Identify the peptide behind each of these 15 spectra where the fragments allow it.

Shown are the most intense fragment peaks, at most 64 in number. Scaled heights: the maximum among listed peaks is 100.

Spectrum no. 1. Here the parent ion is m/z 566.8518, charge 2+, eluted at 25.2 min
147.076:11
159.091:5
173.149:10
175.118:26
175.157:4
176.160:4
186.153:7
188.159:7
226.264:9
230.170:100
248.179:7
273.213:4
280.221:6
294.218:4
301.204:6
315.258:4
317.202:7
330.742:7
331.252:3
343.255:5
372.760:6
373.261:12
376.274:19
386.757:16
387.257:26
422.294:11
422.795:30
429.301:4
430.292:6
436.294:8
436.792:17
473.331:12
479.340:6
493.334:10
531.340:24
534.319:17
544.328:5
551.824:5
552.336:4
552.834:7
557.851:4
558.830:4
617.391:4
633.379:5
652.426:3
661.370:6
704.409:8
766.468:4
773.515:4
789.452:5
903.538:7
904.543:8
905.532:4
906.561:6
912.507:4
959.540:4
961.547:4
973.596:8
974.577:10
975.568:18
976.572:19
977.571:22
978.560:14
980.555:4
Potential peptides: no reliable match
Precursor neutral mass: 1131.689 Da

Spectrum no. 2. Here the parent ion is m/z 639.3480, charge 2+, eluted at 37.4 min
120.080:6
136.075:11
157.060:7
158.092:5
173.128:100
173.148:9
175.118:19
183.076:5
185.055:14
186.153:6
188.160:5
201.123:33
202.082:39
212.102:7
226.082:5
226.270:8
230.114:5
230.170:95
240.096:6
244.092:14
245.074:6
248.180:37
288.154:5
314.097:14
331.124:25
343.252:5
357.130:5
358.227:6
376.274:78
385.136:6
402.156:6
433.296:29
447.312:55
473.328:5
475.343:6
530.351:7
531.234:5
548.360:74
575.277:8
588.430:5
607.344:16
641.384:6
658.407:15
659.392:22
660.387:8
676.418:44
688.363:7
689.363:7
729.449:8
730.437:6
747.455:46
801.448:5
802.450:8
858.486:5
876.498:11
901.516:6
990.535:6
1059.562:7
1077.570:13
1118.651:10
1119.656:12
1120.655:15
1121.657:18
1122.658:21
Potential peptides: none found
Precursor neutral mass: 1276.681 Da

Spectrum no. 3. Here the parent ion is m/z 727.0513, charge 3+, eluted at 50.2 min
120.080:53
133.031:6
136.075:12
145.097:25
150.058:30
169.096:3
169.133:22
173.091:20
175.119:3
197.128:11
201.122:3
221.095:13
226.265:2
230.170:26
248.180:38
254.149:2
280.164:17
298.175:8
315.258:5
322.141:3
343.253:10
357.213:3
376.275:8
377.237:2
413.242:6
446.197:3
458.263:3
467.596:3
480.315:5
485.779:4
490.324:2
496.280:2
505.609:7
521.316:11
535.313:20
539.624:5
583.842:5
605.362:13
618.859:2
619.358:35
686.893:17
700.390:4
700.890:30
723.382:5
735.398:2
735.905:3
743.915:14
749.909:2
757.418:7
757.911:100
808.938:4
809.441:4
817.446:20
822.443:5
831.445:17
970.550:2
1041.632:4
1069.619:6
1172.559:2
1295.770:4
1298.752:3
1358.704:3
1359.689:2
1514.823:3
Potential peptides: unassigned
Precursor neutral mass: 2178.132 Da

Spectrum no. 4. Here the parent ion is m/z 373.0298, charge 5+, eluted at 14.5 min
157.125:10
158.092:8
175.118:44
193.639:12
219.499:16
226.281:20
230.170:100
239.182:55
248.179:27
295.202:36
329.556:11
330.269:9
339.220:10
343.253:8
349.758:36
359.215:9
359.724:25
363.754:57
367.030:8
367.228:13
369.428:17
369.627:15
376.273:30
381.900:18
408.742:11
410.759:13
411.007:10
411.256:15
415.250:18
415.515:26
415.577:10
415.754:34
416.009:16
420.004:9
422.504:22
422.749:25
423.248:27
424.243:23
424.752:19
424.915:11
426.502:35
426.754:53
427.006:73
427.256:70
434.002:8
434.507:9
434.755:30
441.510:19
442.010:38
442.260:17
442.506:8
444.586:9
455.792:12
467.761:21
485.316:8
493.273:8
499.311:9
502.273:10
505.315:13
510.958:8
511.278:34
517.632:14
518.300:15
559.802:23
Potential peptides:
- [TMT6plex]-RK[TMT6plex]PSSEEGK[TMT6plex]R: moderate, 80%
- another sequence or form: very low, 20%
Precursor neutral mass: 1860.113 Da
Annotation: 158.092 = y1-NH3, 175.118 = y1, 193.639 = b1 2+, 230.170 = intact tag, 295.202 = y3 2+, 359.724 = y4 2+, 363.754 = b2-NH3 2+, 369.428 = p-H2O 5+, 369.627 = p-NH3 5+, 381.900 = b6 3+, 424.243 = y5 2+, 424.915 = b7 3+, 455.792 = b4-NH3 2+, 467.761 = y6 2+, 499.311 = b5-NH3 2+, 502.273 = y7-H2O 2+, 511.278 = y7 2+, 559.802 = y8 2+

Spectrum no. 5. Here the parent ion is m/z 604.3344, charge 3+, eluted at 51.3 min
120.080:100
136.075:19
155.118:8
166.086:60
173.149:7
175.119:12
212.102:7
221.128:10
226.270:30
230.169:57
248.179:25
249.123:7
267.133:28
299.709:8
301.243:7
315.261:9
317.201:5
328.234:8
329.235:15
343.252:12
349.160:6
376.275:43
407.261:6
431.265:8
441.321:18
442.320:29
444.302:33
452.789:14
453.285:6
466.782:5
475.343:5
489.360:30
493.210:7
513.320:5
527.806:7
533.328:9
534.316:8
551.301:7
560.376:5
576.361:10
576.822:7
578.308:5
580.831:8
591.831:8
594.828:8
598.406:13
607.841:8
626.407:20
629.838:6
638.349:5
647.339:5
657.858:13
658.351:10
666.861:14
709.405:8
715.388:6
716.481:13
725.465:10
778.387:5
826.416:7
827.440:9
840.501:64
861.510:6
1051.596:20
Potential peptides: unidentified
Precursor neutral mass: 1809.981 Da

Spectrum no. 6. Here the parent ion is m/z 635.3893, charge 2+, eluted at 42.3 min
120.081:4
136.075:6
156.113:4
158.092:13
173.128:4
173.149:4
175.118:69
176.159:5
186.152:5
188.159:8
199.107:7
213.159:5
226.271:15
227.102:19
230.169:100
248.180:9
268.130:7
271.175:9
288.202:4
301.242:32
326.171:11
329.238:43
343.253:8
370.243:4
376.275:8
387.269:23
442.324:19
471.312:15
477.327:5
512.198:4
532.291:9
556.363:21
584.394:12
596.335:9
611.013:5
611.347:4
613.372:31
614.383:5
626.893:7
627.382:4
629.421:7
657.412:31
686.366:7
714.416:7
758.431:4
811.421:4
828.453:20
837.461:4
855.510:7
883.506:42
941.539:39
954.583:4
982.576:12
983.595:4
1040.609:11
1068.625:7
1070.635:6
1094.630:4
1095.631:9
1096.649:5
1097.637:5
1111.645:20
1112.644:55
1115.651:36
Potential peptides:
- [TMT6plex]-VINTPEVLR: high, 90%
Modified residues: a TMT 6/10/11-plex tag on the N-terminus; Calculated mass: 1268.7655 Da; Share of listed intensity explained: 64%; Organism: Homo sapiens; Precursor neutral mass: 1268.764 Da
Annotation: 158.092 = y1-NH3, 175.118 = y1, 199.107 = int. TP, 213.159 = int. VL, 227.102 = int. PE, 230.169 = intact tag, 271.175 = y2-NH3, 288.202 = y2, 301.242 = a1, 326.171 = int. PEV, 329.238 = b1, 370.243 = y3-NH3, 387.269 = y3, 442.324 = b2, 556.363 = b3, 596.335 = y5-NH3, 613.372 = y5, 629.421 = a4, 657.412 = b4, 714.416 = y6, 811.421 = y7-NH3, 828.453 = y7, 855.510 = a6, 883.506 = b6, 941.539 = y8, 954.583 = a7, 982.576 = b7

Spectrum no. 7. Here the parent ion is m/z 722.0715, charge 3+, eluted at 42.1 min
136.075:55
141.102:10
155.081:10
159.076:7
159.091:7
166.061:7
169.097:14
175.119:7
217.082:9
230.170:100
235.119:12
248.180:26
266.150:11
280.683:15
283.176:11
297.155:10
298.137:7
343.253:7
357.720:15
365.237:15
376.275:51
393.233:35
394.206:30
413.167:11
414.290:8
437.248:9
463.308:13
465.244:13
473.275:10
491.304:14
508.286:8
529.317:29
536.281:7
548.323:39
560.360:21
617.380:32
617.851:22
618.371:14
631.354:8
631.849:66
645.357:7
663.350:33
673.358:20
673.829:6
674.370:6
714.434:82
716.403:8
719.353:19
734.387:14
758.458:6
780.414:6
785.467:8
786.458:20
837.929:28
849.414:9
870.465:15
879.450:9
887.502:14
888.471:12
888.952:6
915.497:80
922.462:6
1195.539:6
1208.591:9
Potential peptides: unknown
Precursor neutral mass: 2163.193 Da

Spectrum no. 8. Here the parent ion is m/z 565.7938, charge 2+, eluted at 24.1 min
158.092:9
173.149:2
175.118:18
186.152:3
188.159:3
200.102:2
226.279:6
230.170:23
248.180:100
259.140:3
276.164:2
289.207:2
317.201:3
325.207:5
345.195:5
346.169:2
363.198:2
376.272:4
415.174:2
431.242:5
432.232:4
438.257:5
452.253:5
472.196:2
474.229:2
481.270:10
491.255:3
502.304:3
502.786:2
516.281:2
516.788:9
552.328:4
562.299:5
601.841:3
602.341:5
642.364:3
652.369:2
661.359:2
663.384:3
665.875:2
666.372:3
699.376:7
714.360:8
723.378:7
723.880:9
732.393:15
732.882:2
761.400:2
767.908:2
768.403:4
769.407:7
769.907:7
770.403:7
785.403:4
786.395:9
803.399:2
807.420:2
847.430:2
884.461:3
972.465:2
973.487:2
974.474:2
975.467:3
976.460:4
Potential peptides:
- [TMT6plex]-DSPLGPC[Carbamidomethyl]R: moderate, 70%
- another sequence or form: very low, 30%
Precursor neutral mass: 1129.573 Da
Annotation: 158.092 = y1-NH3, 175.118 = y1, 230.170 = intact tag, 317.201 = a1, 345.195 = b1, 415.174 = y3-NH3, 432.232 = b2, 472.196 = y4-NH3, 642.364 = b4, 699.376 = b5, 786.395 = y7

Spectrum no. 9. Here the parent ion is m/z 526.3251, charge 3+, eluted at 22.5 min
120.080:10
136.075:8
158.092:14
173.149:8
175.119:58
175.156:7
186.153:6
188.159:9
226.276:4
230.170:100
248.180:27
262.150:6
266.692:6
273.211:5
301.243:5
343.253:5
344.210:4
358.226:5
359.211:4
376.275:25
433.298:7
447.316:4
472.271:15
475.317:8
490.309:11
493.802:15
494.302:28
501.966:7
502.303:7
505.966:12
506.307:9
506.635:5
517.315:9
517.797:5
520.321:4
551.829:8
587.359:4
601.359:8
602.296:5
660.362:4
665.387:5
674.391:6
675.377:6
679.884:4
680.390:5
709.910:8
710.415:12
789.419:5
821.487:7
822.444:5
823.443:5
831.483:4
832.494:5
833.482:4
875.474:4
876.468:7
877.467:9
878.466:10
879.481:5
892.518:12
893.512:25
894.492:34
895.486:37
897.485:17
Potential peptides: no confident match
Precursor neutral mass: 1575.953 Da

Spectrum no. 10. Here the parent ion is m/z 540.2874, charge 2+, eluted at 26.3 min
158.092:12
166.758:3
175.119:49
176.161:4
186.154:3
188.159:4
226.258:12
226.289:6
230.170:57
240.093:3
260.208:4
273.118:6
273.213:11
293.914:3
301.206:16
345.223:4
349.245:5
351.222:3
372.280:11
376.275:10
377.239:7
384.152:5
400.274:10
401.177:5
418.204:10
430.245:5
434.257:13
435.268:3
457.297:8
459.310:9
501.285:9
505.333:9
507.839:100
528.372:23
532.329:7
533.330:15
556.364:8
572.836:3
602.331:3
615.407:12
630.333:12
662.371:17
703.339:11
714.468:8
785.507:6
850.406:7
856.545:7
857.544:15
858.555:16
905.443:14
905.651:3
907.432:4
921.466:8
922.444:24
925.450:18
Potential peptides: unassigned
Precursor neutral mass: 1078.560 Da

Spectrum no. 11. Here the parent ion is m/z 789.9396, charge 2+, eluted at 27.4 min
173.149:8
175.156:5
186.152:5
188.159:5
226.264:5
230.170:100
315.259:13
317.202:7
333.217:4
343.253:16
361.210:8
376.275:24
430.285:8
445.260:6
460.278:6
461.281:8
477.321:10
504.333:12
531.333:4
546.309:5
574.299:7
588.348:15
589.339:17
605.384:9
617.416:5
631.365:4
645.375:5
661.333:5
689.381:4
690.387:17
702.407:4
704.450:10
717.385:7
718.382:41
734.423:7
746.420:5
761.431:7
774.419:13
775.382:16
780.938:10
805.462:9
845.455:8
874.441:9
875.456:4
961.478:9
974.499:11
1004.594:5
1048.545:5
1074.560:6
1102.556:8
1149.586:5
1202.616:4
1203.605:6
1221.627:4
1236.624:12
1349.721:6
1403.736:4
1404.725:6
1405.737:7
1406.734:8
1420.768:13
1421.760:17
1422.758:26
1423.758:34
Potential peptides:
- [TMT6plex]-LTSNGGTVDEK[TMT6plex]: moderate, 75%
- another sequence or form: very low, 25%
Precursor neutral mass: 1577.865 Da
Annotation: 230.170 = intact tag, 315.259 = a1, 343.253 = b1, 376.275 = y1, 531.333 = b3, 645.375 = b4, 780.938 = p-H2O 2+, 1048.545 = y8, 1074.560 = b9, 1203.605 = b10, 1236.624 = y10

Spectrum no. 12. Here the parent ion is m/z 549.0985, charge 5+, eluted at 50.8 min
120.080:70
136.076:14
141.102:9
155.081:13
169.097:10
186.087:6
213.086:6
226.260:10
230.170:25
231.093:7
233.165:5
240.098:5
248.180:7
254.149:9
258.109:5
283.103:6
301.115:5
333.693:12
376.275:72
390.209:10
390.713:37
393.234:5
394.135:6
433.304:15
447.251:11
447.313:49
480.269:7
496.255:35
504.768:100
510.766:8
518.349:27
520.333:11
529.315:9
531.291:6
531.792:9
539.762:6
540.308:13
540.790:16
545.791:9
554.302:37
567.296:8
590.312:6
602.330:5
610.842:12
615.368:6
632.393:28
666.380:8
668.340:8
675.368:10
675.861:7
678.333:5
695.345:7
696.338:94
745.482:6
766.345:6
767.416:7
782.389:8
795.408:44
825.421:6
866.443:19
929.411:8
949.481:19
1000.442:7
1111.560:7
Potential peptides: no reliable match
Precursor neutral mass: 2740.456 Da

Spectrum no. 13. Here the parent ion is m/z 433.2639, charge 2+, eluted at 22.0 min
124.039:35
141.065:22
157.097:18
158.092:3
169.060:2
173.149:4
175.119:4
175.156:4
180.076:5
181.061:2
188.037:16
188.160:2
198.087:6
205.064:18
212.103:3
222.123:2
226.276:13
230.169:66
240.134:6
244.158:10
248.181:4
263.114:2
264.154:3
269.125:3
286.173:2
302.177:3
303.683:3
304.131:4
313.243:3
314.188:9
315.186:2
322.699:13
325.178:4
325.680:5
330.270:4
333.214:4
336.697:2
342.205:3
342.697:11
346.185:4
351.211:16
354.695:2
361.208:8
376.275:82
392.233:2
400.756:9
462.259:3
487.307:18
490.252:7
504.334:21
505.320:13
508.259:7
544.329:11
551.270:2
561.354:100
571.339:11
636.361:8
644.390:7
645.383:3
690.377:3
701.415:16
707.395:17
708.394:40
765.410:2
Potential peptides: no confident match
Precursor neutral mass: 864.513 Da

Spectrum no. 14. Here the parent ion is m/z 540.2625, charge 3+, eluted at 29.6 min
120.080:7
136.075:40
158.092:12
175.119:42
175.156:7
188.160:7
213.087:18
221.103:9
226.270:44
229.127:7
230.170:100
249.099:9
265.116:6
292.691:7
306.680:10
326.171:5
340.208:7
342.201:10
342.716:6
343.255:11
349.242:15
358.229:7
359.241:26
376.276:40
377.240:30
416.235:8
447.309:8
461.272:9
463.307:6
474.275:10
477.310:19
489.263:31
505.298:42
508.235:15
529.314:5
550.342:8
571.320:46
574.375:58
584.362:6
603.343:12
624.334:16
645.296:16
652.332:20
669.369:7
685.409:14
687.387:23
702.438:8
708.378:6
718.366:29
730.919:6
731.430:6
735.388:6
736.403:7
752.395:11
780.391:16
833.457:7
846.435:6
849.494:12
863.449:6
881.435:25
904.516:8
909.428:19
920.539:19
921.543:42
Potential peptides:
- [TMT6plex]-LMEDQQHMAMR: moderate, 75%
- another sequence or form: very low, 25%
Precursor neutral mass: 1617.766 Da
Annotation: 158.092 = y1-NH3, 175.119 = y1, 230.170 = intact tag, 343.255 = b1, 508.235 = y4, 603.343 = b3, 645.296 = y5, 718.366 = b4, 846.435 = b5

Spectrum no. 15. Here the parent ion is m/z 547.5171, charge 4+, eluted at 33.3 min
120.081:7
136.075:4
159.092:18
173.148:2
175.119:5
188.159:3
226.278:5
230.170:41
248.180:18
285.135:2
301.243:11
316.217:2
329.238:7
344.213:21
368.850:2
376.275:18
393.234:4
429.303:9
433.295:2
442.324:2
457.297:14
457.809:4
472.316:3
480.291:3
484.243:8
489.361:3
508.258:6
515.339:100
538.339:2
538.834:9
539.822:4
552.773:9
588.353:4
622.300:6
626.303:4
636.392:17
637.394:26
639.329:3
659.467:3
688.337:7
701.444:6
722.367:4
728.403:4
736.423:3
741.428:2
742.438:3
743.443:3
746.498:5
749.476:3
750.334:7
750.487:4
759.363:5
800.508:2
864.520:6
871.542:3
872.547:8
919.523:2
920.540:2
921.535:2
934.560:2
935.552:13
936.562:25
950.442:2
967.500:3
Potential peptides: no reliable match
Precursor neutral mass: 2186.039 Da

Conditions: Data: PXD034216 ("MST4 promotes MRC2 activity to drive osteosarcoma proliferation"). The sample is from Homo sapiens. Protein cleavage by trypsin. The instrument was Orbitrap Fusion, and the fragmentation method was HCD.